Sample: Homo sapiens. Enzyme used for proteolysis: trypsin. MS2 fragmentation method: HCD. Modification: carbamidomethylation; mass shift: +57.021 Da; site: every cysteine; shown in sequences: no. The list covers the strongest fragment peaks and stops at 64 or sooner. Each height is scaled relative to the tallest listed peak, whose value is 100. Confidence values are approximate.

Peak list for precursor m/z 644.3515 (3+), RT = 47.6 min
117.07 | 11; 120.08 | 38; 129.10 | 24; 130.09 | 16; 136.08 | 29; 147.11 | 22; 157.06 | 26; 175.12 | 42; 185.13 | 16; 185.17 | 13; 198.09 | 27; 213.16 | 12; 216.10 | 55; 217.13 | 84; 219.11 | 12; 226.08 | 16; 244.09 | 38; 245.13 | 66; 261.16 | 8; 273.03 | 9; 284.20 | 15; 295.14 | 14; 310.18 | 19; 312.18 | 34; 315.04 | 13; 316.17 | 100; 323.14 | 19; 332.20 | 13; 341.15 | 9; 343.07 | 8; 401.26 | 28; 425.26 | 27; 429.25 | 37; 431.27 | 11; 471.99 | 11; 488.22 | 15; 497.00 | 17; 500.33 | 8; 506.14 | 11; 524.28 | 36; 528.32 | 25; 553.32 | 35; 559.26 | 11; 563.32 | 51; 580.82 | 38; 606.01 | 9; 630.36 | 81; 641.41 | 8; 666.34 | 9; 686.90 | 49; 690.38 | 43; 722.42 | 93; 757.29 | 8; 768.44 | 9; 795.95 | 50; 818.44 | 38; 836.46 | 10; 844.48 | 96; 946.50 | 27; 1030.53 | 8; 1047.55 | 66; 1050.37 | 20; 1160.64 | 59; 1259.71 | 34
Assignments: {"175.12": "y1 +R", "312.18": "y2 +H", "425.26": "y3 +I", "553.32": "y4 +Q", "690.38": "y5 +H", "818.44": "y6 +Q", "946.50": "y7 +Q", "1047.55": "y8 +T", "524.28": "y8²⁺", "1160.64": "y9 +I", "580.82": "y9²⁺", "1259.71": "y10 +V", "630.36": "y10²⁺", "686.90": "y11²⁺ +I", "722.42": "y12²⁺ +A", "795.95": "y13²⁺ +F", "844.48": "y14²⁺ +P", "563.32": "y14³⁺", "157.06": "b2 +[Acetyl]-GG", "244.09": "b3 +S", "341.15": "b4 +P", "488.22": "b5 +F", "559.26": "b6 +A", "1030.53": "y8-NH3", "226.08": "b3-H2O", "323.14": "b4-H2O", "216.10": "a3", "185.13": "internal-AI", "185.17": "internal-IV-CO", "213.16": "internal-IV", "217.13": "internal-PF-CO", "219.11": "internal-FA", "245.13": "internal-PF", "284.20": "internal-AIV", "316.17": "internal-PFA", "332.20": "internal-FAI", "429.25": "internal-PFAI", "431.27": "internal-FAIV", "528.32": "internal-PFAIV", "641.41": "internal-PFAIVI", "120.08": "imm. F"}
Putative IDs: {"[Acetyl]-GGSPFAIVITQQHQIHR": "confident"}
PTMs: acetylation on the N-terminus
Mass error: +7.9 ppm
Protein match: Nuclear receptor coactivator 5 (NCOA5, Q9HCD5)
Position in protein: 248-264
Observed mass: 1930.033 Da